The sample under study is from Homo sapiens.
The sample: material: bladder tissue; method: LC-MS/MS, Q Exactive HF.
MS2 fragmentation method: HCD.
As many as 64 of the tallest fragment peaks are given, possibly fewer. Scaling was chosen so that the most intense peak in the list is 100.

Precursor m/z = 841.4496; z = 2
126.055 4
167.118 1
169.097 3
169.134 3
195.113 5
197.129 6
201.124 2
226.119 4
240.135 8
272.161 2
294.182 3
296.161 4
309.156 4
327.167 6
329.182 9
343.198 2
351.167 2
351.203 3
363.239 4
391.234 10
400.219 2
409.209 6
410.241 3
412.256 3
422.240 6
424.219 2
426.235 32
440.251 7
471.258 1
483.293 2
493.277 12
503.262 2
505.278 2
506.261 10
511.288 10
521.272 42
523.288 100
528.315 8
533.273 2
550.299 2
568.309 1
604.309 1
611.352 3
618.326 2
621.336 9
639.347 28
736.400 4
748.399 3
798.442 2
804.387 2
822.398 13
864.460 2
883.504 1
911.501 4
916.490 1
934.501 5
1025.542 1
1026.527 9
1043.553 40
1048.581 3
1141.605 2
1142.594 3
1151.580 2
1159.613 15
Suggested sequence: PAASLAQPPTPQPPPVN (very strong)
Formula: C76H120N20O23 | Monoisotopic mass: 1680.8835 Da | Cleavages seen: 11 of 16 | From protein: Interferon regulatory factor 2-binding protein 2 (IRF2BP2, Q7Z5L9) | Measured neutral mass: 1680.885 Da
Marked peaks: 329.182: y3, 426.235: y4, 523.288: y5, 748.399: y7, 1043.553: y10, 169.097: b2, 240.135: b3, 327.167: b4, 440.251: b5, 511.288: b6, 639.347: b7, 736.400: b8, 934.501: b10, 1159.613: b12, 409.209: y4-NH3, 506.261: y5-NH3, 1025.542: y10-H2O, 1026.527: y10-NH3, 309.156: b4-H2O, 422.240: b5-H2O, 493.277: b6-H2O, 621.336: b7-H2O, 916.490: b10-H2O, 1141.605: b12-H2O, 1142.594: b12-NH3, 412.256: a5, 483.293: a6, 611.352: a7, 167.118: int(PP-CO), 169.134: int(PV-CO), 195.113: int(PP), 197.129: int(PV), 201.124: int(SL), 226.119: int(QP), 272.161: int(ASL), 294.182: int(PPV), 296.161: int(PPT), 343.198: int(AASL), 391.234: int(PPPV), 400.219: int(SLAQ), 410.241: int(LAQP), 424.219: int(QPPT), 521.272: int(PPTPQ), 618.326: int(PPTPQP)